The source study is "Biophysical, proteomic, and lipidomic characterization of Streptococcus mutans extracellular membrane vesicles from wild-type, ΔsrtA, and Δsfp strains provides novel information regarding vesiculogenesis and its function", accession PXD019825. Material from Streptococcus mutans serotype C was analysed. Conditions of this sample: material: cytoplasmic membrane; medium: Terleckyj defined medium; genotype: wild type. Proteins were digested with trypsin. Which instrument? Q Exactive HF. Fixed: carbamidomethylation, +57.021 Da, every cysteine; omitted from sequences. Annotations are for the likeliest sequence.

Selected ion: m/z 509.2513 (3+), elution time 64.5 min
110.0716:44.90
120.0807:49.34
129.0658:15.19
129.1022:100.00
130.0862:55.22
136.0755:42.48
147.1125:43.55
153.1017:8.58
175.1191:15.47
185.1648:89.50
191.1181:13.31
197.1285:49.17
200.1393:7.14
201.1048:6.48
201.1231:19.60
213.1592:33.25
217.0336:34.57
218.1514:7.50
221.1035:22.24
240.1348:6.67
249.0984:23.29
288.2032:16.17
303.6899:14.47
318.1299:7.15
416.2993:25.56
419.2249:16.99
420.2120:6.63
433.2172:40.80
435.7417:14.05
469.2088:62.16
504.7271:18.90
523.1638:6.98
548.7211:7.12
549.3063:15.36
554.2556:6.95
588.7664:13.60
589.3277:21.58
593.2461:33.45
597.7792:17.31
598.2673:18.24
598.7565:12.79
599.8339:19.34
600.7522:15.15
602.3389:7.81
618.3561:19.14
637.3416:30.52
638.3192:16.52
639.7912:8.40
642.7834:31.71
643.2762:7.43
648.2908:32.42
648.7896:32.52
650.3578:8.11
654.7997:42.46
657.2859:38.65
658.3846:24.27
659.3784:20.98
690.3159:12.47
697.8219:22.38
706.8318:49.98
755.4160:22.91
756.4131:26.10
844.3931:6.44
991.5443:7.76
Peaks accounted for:
ion	m/z
y_1-H2O	129.1022
y_1-NH3	130.0862
y_1	147.1125
a_2	185.1648
y_2-H2O	200.1393
y_2-NH3	201.1231
b_2	213.1592
y_2	218.1514
y_4	419.2249
y_10-H2O++	469.2088
y_6	589.3277
y_12++	600.7522
y_13-H2O++	648.2908
y_13-NH3++	648.7896
y_13++	657.2859
y_14-H2O++	697.8219
y_14++	706.8318
Peptide candidates:
- IVLNMGVGDAVSNAK and a calcium ion in place of two protons (+37.947 Da), position not fixed by the fragments, strong
From protein: Large ribosomal subunit protein uL5 (rplE, Q8DS25) | Protein's organism: Streptococcus mutans